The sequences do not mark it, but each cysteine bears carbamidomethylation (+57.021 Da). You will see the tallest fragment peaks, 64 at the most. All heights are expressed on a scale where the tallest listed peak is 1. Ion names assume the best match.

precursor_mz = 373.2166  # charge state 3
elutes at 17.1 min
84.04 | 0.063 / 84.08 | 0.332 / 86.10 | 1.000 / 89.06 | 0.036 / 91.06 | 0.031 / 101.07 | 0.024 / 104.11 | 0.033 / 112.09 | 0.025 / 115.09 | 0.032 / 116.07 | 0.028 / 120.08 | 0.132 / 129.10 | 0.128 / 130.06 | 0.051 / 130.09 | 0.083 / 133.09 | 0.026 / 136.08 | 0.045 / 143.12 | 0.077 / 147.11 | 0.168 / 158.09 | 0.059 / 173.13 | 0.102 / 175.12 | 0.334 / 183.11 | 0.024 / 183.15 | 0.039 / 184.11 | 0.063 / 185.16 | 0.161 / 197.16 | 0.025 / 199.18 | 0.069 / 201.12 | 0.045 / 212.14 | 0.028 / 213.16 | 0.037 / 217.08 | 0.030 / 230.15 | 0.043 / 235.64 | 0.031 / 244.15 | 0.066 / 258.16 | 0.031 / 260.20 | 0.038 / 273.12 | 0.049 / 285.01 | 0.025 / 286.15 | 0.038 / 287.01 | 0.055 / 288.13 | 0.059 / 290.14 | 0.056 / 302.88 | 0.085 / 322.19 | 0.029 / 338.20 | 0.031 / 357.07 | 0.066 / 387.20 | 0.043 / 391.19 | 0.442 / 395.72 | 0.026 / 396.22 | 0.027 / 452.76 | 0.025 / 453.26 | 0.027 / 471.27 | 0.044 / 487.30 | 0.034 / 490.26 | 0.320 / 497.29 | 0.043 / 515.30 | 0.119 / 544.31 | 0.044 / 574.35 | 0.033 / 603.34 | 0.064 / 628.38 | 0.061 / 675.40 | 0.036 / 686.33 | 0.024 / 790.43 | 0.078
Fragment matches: 84.08 is immonium K-NH3 | 86.10 is immonium L/I | 112.09 is immonium R-NH3 | 158.09 is y1-NH3 | 173.13 is int. VT-CO | 175.12 is y1 | 183.11 is int. VT-H2O | 185.16 is int. VL-CO | 201.12 is int. VT | 212.14 is b2-H2O | 213.16 is int. VL | 217.08 is int. TD | 230.15 is b2 | 258.16 is int. WV-CO | 273.12 is y2-NH3 | 286.15 is int. WV | 288.13 is int. TW | 290.14 is y2 | 387.20 is int. TWV | 391.19 is y3 | 487.30 is a4 | 490.26 is y4 | 497.29 is b4-H2O | 515.30 is b4 | 603.34 is y5 | 628.38 is b5
Putative peptide: KTWVLVTDR, probability 0.99
Modifications: none
Chemical formula: C51H84N14O14
Calculated mass: 1116.6291 Da
Intensity explained: 65%
Bonds covered: 6 of 8
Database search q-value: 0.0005
From protein: Titin (Ttn, A2ASS6)
Precursor neutral mass: 1116.628 Da

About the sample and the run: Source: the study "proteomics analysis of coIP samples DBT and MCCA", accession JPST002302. The material is from Mus musculus. The sample: treatment: anti-MCCA antibody pull-down. Protein digestion was performed with trypsin. Peptides were fragmented with HCD and the spectra were recorded on Q Exactive.